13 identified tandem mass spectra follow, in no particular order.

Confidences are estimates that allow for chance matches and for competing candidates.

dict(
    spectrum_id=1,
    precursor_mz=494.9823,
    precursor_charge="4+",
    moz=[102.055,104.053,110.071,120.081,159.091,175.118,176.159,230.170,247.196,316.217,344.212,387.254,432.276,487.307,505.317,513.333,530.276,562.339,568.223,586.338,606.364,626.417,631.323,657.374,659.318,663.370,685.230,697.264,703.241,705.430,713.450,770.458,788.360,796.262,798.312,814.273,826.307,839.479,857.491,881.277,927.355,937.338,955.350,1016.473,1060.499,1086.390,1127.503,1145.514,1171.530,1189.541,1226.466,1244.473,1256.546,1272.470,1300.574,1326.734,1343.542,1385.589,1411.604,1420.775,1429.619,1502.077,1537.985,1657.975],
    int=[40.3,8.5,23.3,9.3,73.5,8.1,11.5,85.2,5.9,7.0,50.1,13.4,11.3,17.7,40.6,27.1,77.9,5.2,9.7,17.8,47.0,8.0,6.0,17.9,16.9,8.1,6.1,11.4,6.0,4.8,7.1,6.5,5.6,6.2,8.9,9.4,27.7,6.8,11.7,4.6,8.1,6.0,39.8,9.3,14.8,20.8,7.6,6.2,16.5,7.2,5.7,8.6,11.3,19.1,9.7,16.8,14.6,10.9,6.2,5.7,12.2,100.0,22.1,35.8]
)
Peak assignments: 505.317: y2 +EK[TMT6plex]; 606.364: y3 +T; 705.430: y4 +V; 1189.541: y7 +E[Cation:K]MW; 344.212: b1 +[TMT6plex]-N; 530.276: b3 +AD; 659.318: b4 +E; 788.360: b5 +E; 955.350: b6 +E[Cation:K]; 1086.390: b7 +M; 1272.470: b8 +W; 487.307: y2-H2O; 1171.530: y7-H2O; 1300.574: y8-H2O; 1429.619: y9-H2O; 316.217: a1; 387.254: a2; 631.323: a4; 102.055: immonium E; 104.053: immonium M; 159.091: immonium W; 230.170: whole tag
Putative peptide: [TMT6plex]-NADEEEMWVTEK[TMT6plex] with a potassium ion in place of a proton (+37.956 Da); the site is not settled, probable, 90%
Protein's organism: Nematostella vectensis; Precursor neutral mass: 1975.900 Da

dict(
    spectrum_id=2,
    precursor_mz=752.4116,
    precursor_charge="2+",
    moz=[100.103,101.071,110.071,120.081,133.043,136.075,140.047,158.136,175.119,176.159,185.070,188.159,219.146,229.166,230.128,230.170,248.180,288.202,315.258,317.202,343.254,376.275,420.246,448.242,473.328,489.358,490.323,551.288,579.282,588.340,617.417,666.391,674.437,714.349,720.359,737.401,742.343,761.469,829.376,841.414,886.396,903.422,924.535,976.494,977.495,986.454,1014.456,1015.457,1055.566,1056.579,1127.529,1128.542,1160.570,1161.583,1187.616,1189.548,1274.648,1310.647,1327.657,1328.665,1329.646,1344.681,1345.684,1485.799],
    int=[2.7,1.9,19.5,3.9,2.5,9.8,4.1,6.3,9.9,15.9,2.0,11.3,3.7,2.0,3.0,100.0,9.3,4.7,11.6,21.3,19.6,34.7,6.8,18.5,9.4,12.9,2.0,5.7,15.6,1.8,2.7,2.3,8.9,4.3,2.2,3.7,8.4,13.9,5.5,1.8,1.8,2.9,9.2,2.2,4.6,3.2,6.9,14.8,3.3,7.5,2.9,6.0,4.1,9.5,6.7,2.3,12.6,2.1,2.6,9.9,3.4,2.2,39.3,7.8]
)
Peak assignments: 376.275: y1 +K[TMT6plex]; 489.358: y2 +L; 617.417: y3 +Q; 674.437: y4 +G; 761.469: y5 +S; 924.535: y6 +Y; 1055.566: y7 +M; 317.202: b1 +[TMT6plex]-S; 448.242: b2 +M; 579.282: b3 +M; 742.343: b4 +Y; 829.376: b5 +S; 886.396: b6 +G; 1014.456: b7 +Q; 1127.529: b8 +L; 420.246: a2; 551.288: a3; 714.349: a4; 986.454: a7; 101.071: immonium Q; 136.075: immonium Y; 230.170: whole tag; 1015.457: b7 M+1; 1128.542: b8 M+1
Putative peptide: [TMT6plex]-SMMYSGQLK[TMT6plex] picked at isotope +1, confident, 99%
Protein's organism: Nematostella vectensis; Precursor neutral mass: 1502.809 Da (M+1 peak)

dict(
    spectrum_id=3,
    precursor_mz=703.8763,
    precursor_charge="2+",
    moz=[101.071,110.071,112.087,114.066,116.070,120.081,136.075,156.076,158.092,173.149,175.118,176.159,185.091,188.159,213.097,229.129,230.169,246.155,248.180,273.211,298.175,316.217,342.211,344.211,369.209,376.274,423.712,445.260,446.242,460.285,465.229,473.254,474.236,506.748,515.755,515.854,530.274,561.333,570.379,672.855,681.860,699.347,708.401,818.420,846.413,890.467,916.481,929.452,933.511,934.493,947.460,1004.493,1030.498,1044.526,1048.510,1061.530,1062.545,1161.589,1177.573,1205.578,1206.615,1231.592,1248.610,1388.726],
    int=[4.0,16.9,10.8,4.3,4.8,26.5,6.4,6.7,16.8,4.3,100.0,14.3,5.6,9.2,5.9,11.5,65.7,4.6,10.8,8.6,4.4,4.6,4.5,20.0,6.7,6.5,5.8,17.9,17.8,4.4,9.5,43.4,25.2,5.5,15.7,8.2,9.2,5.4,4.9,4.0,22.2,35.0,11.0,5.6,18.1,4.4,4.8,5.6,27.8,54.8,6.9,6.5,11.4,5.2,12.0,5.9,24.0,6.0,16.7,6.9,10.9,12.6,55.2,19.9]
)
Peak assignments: 175.118: y1 +R; 246.155: y2 +A; 460.285: y4 +TL; 561.333: y5 +T; 708.401: y6 +F; 934.493: y8 +PQ[Deamidated]; 344.211: b1 +[TMT6plex]-N; 473.254: b2 +E; 699.347: b4 +PQ[Deamidated]; 846.413: b5 +F; 947.460: b6 +T; 1048.510: b7 +T; 1161.589: b8 +L; 158.092: y1-NH3; 229.129: y2-NH3; 342.211: y3-NH3; 916.481: y8-H2O; 929.452: b6-H2O; 1030.498: b7-H2O; 316.217: a1; 445.260: a2; 818.420: a5; 112.087: immonium R-NH3; 120.081: immonium F; 230.169: whole tag
Putative peptide: [TMT6plex]-NEPQ[Deamidated]FTTLAR, probable, 90% / [TMT6plex]-N[Deamidated]EPQFTTLAR, unlikely, 5%
Protein's organism: Nematostella vectensis; Precursor neutral mass: 1405.738 Da

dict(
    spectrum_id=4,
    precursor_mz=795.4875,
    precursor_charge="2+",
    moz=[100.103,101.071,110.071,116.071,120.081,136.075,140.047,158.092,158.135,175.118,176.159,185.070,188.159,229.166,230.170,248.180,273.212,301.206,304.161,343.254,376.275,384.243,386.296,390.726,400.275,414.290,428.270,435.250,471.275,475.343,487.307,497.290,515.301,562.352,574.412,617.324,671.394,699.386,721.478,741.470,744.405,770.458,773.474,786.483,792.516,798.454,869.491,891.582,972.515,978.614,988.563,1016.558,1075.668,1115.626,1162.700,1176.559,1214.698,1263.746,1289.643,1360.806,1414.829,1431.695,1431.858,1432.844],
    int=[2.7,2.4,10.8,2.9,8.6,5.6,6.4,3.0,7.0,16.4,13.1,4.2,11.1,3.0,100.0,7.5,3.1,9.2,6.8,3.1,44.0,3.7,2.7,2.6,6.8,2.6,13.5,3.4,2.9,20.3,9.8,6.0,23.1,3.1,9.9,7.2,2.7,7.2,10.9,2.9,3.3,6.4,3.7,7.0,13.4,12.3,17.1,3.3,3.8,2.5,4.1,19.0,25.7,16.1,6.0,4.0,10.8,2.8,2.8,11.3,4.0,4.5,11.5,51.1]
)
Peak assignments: 376.275: y1 +K[TMT6plex]; 475.343: y2 +V; 574.412: y3 +V; 721.478: y4 +F; 792.516: y5 +A; 891.582: y6 +V; 978.614: y7 +S; 1075.668: y8 +P; 1162.700: y9 +S; 1263.746: y10 +T; 428.270: b2 +[TMT6plex]-PT; 515.301: b3 +S; 699.386: b5 +PS; 798.454: b6 +V; 869.491: b7 +A; 1016.558: b8 +F; 1115.626: b9 +V; 1214.698: b10 +V; 497.290: b3-H2O; 400.275: a2; 487.307: a3; 671.394: a5; 770.458: a6; 988.563: a8; 786.483: precursor-H2O++; 120.081: immonium F; 230.170: whole tag
Putative peptide: [TMT6plex]-PTSPSVAFVVK[TMT6plex], confident, 99%
Protein's organism: Nematostella vectensis; Precursor neutral mass: 1588.960 Da

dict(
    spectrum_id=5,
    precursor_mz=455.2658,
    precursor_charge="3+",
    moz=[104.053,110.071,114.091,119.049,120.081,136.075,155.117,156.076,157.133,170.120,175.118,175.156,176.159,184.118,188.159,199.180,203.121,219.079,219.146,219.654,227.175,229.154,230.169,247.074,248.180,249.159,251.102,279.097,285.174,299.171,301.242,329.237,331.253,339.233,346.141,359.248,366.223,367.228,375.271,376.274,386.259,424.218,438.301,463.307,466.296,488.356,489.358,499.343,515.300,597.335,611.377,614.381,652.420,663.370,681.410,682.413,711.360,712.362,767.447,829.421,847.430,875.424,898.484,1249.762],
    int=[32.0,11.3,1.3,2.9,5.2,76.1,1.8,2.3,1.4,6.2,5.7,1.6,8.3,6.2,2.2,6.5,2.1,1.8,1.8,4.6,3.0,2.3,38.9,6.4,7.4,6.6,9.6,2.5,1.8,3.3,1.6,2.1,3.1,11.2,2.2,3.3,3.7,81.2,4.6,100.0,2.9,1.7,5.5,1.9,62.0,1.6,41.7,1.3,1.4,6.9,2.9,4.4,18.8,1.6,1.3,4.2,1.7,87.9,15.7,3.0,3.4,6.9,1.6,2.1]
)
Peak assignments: 376.274: y1 +K[TMT6plex]; 489.358: y2 +I; 652.420: y3 +Y; 767.447: y4 +D; 898.484: y5 +M; 367.228: b1 +[TMT6plex]-H; 184.118: b1++; 466.296: b2 +V; 597.335: b3 +M; 299.171: b3++; 712.362: b4 +D; 875.424: b5 +Y; 359.248: y1-NH3; 339.233: a1; 438.301: a2; 847.430: a5; 219.079: internal-MD-CO; 247.074: internal-MD; 251.102: internal-DY-CO; 279.097: internal-DY; 346.141: internal-VMD; 104.053: immonium M; 110.071: immonium H; 136.075: immonium Y; 230.169: whole tag
Putative peptide: [TMT6plex]-HVMDYIK[TMT6plex], confident, 99%
Protein's organism: Nematostella vectensis; Precursor neutral mass: 1362.776 Da

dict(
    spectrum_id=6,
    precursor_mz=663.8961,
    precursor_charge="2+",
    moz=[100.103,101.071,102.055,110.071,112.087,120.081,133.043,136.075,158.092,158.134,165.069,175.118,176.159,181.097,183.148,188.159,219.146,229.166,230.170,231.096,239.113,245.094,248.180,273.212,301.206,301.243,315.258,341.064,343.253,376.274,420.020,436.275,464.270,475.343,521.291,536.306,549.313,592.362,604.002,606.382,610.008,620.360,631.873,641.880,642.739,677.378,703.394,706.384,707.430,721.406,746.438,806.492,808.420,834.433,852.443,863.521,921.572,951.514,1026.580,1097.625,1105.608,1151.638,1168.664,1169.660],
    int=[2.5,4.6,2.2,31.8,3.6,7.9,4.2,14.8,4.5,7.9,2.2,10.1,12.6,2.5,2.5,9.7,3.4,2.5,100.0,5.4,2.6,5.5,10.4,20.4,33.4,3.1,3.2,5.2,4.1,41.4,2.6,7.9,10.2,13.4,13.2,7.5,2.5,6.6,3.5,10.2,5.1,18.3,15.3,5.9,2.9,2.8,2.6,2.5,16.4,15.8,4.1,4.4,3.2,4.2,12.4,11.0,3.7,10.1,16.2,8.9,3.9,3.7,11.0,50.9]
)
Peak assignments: 376.274: y1 +K[TMT6plex]; 475.343: y2 +V; 606.382: y3 +M; 707.430: y4 +T; 806.492: y5 +V; 863.521: y6 +G; 1026.580: y7 +Y; 301.206: b1 +[TMT6plex]-A; 464.270: b2 +Y; 521.291: b3 +G; 620.360: b4 +V; 721.406: b5 +T; 852.443: b6 +M; 951.514: b7 +V; 703.394: b5-H2O; 834.433: b6-H2O; 273.212: a1; 436.275: a2; 592.362: a4; 136.075: immonium Y; 230.170: whole tag
Putative peptide: [TMT6plex]-AYGVTMVK[TMT6plex], confident, 99%
Protein's organism: Nematostella vectensis; Precursor neutral mass: 1325.778 Da

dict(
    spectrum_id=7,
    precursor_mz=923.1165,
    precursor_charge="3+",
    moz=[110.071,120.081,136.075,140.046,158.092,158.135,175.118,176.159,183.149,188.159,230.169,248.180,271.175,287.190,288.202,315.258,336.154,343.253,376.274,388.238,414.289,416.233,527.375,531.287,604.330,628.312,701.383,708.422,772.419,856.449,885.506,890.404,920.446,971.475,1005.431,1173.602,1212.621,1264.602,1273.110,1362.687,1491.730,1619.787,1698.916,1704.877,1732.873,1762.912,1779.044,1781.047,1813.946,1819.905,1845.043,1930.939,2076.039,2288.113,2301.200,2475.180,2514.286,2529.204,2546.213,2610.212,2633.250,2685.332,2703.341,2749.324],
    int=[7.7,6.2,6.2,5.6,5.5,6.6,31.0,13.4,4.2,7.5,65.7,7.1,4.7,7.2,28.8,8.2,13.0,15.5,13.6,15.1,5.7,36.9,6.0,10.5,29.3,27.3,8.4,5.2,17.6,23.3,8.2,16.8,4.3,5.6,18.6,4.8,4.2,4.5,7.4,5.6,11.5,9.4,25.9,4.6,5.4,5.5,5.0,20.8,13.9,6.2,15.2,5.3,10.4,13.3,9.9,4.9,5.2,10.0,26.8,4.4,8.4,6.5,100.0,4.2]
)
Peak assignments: 175.118: y1 +R; 288.202: y2 +L; 531.287: y4 +NE; 920.446: y7 +M[Oxidation]LE; 1762.912: y12; 287.190: b1 +[TMT6plex]-G; 416.233: b2 +E; 628.312: b4 +PD; 890.404: b6 +FD; 1005.431: b7 +D; 1362.687: b8 +K[TMT6plex]; 1491.730: b9 +E; 1619.787: b10 +Q; 1732.873: b11 +L; 158.092: y1-NH3; 271.175: y2-NH3; 856.449: y7-CH4SO; 971.475: y8-CH4SO; 1212.621: y10-CH4SO; 1698.916: y12-CH4SO; 1813.946: y13-CH4SO; 2076.039: y15-CH4SO; 2288.113: y17-CH4SO; 1930.939: b13-CH4SO; 388.238: a2; 1704.877: a11; 120.081: immonium F; 230.169: whole tag
Putative peptide: [TMT6plex]-GEPDFDDK[TMT6plex]EQLDM[Oxidation]LENELR, confident, 99%
Protein's organism: Nematostella vectensis; Precursor neutral mass: 2766.328 Da

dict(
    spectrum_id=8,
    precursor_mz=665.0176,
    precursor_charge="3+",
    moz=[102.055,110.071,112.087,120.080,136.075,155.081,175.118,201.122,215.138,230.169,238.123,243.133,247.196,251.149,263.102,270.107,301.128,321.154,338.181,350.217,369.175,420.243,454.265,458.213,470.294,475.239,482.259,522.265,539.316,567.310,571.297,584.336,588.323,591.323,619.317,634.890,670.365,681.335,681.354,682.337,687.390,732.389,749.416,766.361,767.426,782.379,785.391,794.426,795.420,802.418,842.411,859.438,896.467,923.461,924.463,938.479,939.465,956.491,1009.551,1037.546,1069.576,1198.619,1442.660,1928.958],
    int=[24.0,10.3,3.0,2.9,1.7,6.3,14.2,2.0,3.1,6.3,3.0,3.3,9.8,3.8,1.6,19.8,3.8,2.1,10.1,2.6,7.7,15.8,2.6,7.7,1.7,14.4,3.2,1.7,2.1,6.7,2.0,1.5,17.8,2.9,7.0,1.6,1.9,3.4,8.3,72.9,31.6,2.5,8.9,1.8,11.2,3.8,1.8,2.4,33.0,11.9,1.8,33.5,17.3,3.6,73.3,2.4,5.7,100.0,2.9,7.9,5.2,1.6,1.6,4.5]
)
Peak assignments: 175.118: y1 +R; 338.181: y2 +Y; 475.239: y3 +H; 238.123: y3++; 588.323: y4 +L; 687.390: y5 +V; 802.418: y6 +D; 859.438: y7 +G; 956.491: y8 +P; 1069.576: y9 +L; 1198.619: y10 +E; 420.243: b1 +[TMT6plex]-W[Trp->Kynurenin]; 567.310: b2 +F; 682.337: b3 +D; 795.420: b4 +I; 924.463: b5 +E; 1037.546: b6 +L; 321.154: y2-NH3; 458.213: y3-NH3; 571.297: y4-NH3; 670.365: y5-NH3; 785.391: y6-NH3; 842.411: y7-NH3; 938.479: y8-H2O; 939.465: y8-NH3; 539.316: a2; 767.426: a4; 896.467: a5; 1009.551: a6; 155.081: internal-PG; 215.138: internal-IE-CO; 243.133: internal-IE; 251.149: internal-LH; 263.102: internal-FD; 270.107: internal-PGD; 301.128: internal-HY; 350.217: internal-VLH; 369.175: internal-PGDV; 482.259: internal-PGDVL; 619.317: internal-PGDVLH; 102.055: immonium E; 110.071: immonium H; 112.087: immonium R-NH3; 120.080: immonium F; 136.075: immonium Y; 230.169: whole tag
Putative peptide: [TMT6plex]-W[Trp->Kynurenin]FDIELPGDVLHYR, probable, 90%
Protein's organism: Nematostella vectensis; Precursor neutral mass: 1992.031 Da

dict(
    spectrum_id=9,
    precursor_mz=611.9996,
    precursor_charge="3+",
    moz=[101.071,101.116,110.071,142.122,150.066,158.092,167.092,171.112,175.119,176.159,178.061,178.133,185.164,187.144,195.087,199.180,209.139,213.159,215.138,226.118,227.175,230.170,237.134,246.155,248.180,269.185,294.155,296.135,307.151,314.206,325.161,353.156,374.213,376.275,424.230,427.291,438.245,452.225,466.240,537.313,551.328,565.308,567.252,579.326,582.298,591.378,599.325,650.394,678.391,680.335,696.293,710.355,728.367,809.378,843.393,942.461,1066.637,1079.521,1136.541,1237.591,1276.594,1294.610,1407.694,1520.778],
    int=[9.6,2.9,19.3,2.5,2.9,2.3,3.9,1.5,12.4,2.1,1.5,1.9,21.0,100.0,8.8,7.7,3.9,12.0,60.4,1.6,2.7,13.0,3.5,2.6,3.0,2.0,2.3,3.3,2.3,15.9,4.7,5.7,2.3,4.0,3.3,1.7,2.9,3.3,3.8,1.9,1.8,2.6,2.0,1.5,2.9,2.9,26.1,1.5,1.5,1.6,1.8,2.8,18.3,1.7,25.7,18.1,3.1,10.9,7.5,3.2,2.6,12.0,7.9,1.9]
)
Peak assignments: 175.119: y1 +R; 246.155: y2 +A; 374.213: y3 +Q; 599.325: y5 +PQ; 728.367: y6 +E; 843.393: y7 +D; 942.461: y8 +V; 1079.521: y9 +H; 1136.541: y10 +G; 1237.591: y11 +T; 1294.610: y12 +G; 1407.694: y13 +I; 1520.778: y14 +I; 215.138: b2 +TL; 314.206: b3 +V; 427.291: b4 +I; 158.092: y1-NH3; 582.298: y5-NH3; 710.355: y6-H2O; 1276.594: y12-H2O; 187.144: a2; 167.092: internal-GH-CO; 171.112: internal-IG; 185.164: internal-LV-CO; 195.087: internal-GH; 199.180: internal-II-CO; 209.139: internal-HV-CO; 213.159: internal-LV; 226.118: internal-PQ; 227.175: internal-II; 237.134: internal-HV; 294.155: internal-GHV; 296.135: internal-TGH; 353.156: internal-GTGH; 101.071: immonium Q; 110.071: immonium H
Putative peptide: TLVIIGTGHVDEPQQAR, confident, 99%
Protein's organism: Nematostella vectensis; Precursor neutral mass: 1832.977 Da

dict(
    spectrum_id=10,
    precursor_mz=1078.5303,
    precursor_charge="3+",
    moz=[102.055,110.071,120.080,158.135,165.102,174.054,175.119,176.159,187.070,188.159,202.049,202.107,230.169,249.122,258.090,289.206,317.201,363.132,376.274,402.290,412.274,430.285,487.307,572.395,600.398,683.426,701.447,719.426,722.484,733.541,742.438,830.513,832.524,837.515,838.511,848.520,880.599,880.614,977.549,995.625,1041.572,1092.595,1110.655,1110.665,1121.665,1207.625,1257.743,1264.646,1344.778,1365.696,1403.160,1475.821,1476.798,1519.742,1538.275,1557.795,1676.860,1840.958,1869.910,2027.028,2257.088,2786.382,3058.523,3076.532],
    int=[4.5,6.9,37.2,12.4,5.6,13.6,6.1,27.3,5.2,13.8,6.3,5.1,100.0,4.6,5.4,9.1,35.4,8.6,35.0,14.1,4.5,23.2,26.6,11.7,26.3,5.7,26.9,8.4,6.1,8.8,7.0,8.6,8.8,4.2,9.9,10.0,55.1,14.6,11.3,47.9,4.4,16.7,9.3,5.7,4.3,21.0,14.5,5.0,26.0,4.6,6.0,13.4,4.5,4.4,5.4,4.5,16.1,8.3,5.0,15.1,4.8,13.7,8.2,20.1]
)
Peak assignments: 376.274: y1 +K[TMT6plex]; 733.541: y2 +K[TMT6plex]; 880.599: y3 +F; 995.625: y4 +D; 1110.655: y5 +D; 1257.743: y6 +F; 1344.778: y7 +S; 1475.821: y8 +M; 1840.958: y10 +FW[Dioxidation]; 2027.028: y12 +GE; 2257.088: y14 +DD; 317.201: b1 +[TMT6plex]-S; 430.285: b2 +I; 487.307: b3 +G; 600.398: b4 +L; 701.447: b5 +T; 848.520: b6 +F; 977.549: b7 +E; 1092.595: b8 +D; 1207.625: b9 +D; 1264.646: b10 +G; 1676.860: y9-NH3; 2786.382: y19-H2O; 412.274: b2-H2O; 683.426: b5-H2O; 830.513: b6-H2O; 289.206: a1; 402.290: a2; 102.055: immonium E; 120.080: immonium F
Putative peptide: [TMT6plex]-SIGLTFEDDGEFW[Dioxidation]MSFDDFK[TMT6plex]K[TMT6plex], probable, 90%
Protein's organism: Nematostella vectensis; Precursor neutral mass: 3232.569 Da

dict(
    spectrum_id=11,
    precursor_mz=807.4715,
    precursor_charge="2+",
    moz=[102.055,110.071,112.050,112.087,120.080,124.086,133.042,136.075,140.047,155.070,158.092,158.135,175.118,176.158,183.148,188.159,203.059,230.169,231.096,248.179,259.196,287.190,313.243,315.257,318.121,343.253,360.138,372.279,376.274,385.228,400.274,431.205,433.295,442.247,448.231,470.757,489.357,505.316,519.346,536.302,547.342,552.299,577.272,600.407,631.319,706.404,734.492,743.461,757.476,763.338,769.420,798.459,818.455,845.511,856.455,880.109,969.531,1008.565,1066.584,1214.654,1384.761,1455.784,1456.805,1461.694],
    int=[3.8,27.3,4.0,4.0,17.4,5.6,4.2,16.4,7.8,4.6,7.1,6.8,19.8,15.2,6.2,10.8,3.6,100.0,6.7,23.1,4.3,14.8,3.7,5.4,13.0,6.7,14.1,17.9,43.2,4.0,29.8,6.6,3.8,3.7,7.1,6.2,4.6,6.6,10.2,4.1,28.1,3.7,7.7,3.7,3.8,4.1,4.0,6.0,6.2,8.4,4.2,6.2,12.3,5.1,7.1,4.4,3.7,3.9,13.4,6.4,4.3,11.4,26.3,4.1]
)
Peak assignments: 376.274: y1 +K[TMT6plex]; 505.316: y2 +E; 769.420: y4 +YT; 856.455: y5 +S; 969.531: y6 +I; 1066.584: y7 +P; 287.190: b1 +[TMT6plex]-G; 400.274: b2 +L; 547.342: b3 +F; 757.476: b5 +PI; 259.196: a1; 372.279: a2; 519.346: a3; 798.459: precursor-NH3++; 102.055: immonium E; 120.080: immonium F; 136.075: immonium Y; 230.169: whole tag
Putative peptide: [TMT6plex]-GLFPISYTEK[TMT6plex] picked at isotope +1, confident, 99%
Protein's organism: Nematostella vectensis; Precursor neutral mass: 1612.928 Da (M+1 peak)

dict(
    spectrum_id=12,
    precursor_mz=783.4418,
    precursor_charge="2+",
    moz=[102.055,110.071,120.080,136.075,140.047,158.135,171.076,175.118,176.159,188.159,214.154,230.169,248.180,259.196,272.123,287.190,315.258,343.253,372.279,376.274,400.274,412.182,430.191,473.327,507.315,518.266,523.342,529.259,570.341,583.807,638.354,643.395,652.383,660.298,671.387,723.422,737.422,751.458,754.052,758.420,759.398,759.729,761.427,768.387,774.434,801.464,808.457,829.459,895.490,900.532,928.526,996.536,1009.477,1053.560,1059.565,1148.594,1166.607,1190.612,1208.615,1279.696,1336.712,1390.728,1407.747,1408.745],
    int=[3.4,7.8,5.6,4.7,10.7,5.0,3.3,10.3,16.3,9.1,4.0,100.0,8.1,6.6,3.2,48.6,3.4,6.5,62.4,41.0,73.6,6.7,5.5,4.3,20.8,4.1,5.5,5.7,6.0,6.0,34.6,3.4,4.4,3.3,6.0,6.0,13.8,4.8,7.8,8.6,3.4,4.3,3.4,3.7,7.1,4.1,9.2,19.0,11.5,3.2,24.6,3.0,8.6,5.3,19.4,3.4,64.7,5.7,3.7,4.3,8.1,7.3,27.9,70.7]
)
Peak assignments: 376.274: y1 +K[TMT6plex]; 507.315: y2 +M; 638.354: y3 +M; 737.422: y4 +V; 808.457: y5 +A; 895.490: y6 +S; 996.536: y7 +T; 1053.560: y8 +G; 1166.607: y9 +P[Oxidation]; 583.807: y9++; 1279.696: y10 +L; 287.190: b1 +[TMT6plex]-G; 400.274: b2 +L; 570.341: b4 +P[Oxidation]G; 671.387: b5 +T; 758.420: b6 +S; 829.459: b7 +A; 928.526: b8 +V; 1059.565: b9 +M; 1190.612: b10 +M; 1148.594: y9-H2O; 259.196: a1; 372.279: a2; 643.395: a5; 801.464: a7; 900.532: a8; 774.434: precursor-H2O++; 171.076: internal-P[Oxidation]G; 272.123: internal-P[Oxidation]GT; 430.191: internal-P[Oxidation]GTSA; 529.259: internal-P[Oxidation]GTSAV; 230.169: whole tag
Putative peptide: [TMT6plex]-GLP[Oxidation]GTSAVMMK[TMT6plex], probable, 90%
Protein's organism: Nematostella vectensis; Precursor neutral mass: 1564.869 Da

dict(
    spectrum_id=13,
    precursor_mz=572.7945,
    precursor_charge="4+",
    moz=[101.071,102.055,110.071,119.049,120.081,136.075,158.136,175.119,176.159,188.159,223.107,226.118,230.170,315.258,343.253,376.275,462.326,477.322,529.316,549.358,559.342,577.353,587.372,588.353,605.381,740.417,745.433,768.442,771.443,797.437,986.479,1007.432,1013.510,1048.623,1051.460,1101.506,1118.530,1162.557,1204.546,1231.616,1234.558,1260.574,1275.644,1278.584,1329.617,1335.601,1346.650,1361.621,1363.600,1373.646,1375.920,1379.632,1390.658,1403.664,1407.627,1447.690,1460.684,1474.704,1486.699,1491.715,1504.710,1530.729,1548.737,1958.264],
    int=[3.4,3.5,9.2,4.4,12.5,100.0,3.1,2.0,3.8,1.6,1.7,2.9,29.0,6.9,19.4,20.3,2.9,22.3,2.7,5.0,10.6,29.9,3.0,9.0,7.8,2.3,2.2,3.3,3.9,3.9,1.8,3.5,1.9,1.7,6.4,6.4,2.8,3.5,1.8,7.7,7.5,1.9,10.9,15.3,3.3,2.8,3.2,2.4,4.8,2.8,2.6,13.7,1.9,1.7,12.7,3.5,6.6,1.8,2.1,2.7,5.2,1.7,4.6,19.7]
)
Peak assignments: 376.275: y1 +K[TMT6plex]; 477.322: y2 +T; 605.381: y3 +Q; 768.442: y4 +Y; 1162.557: y7 +NE[Cation:Ca]L; 1275.644: y8 +I; 1390.658: y9 +D; 1491.715: y10 +T; 1548.737: y11 +G; 343.253: b1 +[TMT6plex]-I; 577.353: b3 +FS; 740.417: b4 +Y; 797.437: b5 +G; 1013.510: b7 +TD; 1407.627: b10 +INE[Cation:Ca]; 587.372: y3-H2O; 588.353: y3-NH3; 1373.646: y9-NH3; 1530.729: y11-H2O; 559.342: b3-H2O; 315.258: a1; 462.326: a2; 549.358: a3; 1379.632: a10; 101.071: immonium Q; 120.081: immonium F; 136.075: immonium Y; 230.170: whole tag
Putative peptide: [TMT6plex]-IFSYGTDINELYQTK[TMT6plex] and a calcium ion in place of two protons (+37.947 Da), position not fixed by the fragments, probable, 90%
Protein's organism: Nematostella vectensis; Precursor neutral mass: 2287.149 Da

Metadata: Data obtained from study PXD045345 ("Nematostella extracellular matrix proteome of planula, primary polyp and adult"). Sample organism: Nematostella vectensis. Protein cleavage by trypsin. Mass spectrometer: Q Exactive.